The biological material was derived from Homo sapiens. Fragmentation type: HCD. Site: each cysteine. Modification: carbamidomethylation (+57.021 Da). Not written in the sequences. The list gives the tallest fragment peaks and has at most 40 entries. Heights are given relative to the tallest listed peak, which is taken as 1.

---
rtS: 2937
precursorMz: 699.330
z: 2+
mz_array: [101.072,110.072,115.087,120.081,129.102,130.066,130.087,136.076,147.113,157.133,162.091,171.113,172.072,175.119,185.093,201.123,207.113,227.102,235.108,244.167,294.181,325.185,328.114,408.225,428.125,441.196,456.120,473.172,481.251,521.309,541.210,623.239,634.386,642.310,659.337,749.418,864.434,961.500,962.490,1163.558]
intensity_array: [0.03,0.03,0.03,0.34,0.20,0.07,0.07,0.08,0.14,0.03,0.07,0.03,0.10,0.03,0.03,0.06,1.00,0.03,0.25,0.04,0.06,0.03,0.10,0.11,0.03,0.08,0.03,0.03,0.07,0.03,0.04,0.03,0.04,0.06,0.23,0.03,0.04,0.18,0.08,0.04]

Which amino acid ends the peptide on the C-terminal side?
Lysine [K].

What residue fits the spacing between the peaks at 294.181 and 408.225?
They sit 114.044 apart, and that matches asparagine (N) (residue mass 114.043).

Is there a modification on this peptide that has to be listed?
None to report.

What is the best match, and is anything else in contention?
SFSDPDDLLNFK [99%]

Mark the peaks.
a2 (207.113), imm F (120.081), b2 (235.108), y1-H2O (129.102), y8 (961.500), y1 (147.113), y3 (408.225), internal DPD (328.114), internal PDDL (441.196), y8^2+ (481.251), y1-NH3 (130.087), y2 (294.181), y10 (1163.558), y5 (634.386), y4 (521.309), y6 (749.418)